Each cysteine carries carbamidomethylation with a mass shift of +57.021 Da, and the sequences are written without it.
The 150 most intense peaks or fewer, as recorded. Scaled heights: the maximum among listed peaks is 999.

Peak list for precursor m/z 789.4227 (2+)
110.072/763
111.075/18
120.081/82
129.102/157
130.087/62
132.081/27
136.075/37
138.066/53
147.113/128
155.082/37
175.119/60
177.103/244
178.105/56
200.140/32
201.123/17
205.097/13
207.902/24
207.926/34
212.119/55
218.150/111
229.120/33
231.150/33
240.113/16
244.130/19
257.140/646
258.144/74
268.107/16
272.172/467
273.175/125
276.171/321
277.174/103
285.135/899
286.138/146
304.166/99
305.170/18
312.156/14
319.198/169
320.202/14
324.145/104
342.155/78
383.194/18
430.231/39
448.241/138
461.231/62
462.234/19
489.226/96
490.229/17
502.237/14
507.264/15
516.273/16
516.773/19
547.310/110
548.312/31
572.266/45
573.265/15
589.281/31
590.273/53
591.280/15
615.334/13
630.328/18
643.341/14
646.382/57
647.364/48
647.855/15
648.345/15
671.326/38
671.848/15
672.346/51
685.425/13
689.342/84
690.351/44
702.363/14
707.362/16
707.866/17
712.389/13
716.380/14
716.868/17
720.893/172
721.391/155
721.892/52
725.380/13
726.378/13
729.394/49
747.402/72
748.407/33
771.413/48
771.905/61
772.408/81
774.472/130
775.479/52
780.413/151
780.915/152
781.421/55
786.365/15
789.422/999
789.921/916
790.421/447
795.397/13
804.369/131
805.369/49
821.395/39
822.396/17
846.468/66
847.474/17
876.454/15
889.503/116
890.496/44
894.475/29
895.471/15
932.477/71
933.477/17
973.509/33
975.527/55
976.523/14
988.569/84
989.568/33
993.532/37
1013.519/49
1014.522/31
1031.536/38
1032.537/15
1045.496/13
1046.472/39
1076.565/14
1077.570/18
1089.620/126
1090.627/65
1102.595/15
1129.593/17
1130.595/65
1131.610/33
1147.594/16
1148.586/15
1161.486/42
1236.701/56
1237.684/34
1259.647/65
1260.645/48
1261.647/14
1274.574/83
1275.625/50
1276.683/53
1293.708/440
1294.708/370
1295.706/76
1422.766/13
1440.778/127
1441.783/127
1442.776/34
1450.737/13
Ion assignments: 147.113 y1 +K | 218.150 y2 +A | 319.198 y3 +T | 448.241 y4 +E | 547.310 y5 +V | 646.382 y6 +V | 774.472 y7 +K | 889.503 y8 +D | 988.569 y9 +V | 1089.620 y10 +T | 1236.701 y11 +F | 1293.708 y12 +G | 647.364 y12++ | 1440.778 y13 +F | 720.893 y13++ | 285.135 b2 +HF | 342.155 b3 +G | 489.226 b4 +F | 590.273 b5 +T | 689.342 b6 +V | 804.369 b7 +D | 932.477 b8 +K | 1031.536 b9 +V | 516.273 b9++ | 1130.595 b10 +V | 1259.647 b11 +E | 630.328 b11++ | 129.102 y1-H2O | 130.087 y1-NH3 | 200.140 y2-H2O | 201.123 y2-NH3 | 430.231 y4-H2O | 1276.683 y12-NH3 | 1422.766 y13-H2O | 712.389 y13-NH3++ | 324.145 b3-H2O | 572.266 b5-H2O | 671.326 b6-H2O | 786.365 b7-H2O | 1013.519 b9-H2O | 507.264 b9-H2O++ | 671.848 b12-H2O++ | 672.346 b12-NH3++ | 707.362 b13-H2O++ | 257.140 a2 | 461.231 a4 | 780.413 precursor-H2O++ | 789.422 precursor++ | 177.103 int FG-CO | 205.097 int FG | 229.120 int VE | 244.130 int DK | 110.072 imm(H) | 120.081 imm(F) | 111.075 imm(H) iso1 | 178.105 int FG-CO iso1 | 258.144 a2 iso1 | 286.138 b2 iso1 | 320.202 y3 iso1 | 462.234 a4 iso1 | 490.229 b4 iso1 | 516.773 b9++ iso1 | 548.312 y5 iso1 | 573.265 b5-H2O iso1 | 591.280 b5 iso1 | 707.866 b13-H2O++ iso1 | 721.391 y13++ iso1 | 721.892 y13++ iso2 | 775.479 y7 iso1 | 780.915 precursor-H2O++ iso1 | 781.421 precursor-H2O++ iso2 | 789.921 precursor++ iso1 | 790.421 precursor++ iso2 | 805.369 b7 iso1 | 933.477 b8 iso1 | 989.568 y9 iso1 | 1014.522 b9-H2O iso1 | 1032.537 b9 iso1 | 1090.627 y10 iso1 | 1260.645 b11 iso1 | 1261.647 b11 iso2 | 1294.708 y12 iso1 | 1295.706 y12 iso2 | 1441.783 y13 iso1 | 1442.776 y13 iso2
Match: HFGFTVDKVVETAK
Posterior probability: 99%
Formula: C73H112N18O21 | Calculated monoisotopic mass: 1576.8249 Da | Precursor mass error: +3.7 ppm | Share of listed intensity explained: 78% | Bond coverage: 13 of 13 | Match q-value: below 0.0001 | Stretches of unproven order: none

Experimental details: Organism of origin: Burkholderia sp. H5.7(2011). Recorded for this sample: strain: SRS-46; genome: SAMN08567954; material: cells; treatment: untreated (no uranium); dose: 0 µM uranium; time: 1 day; medium: 4 M medium with 0.04% yeast extract. Enzymatic digestion was performed using trypsin. Measured on Q Exactive.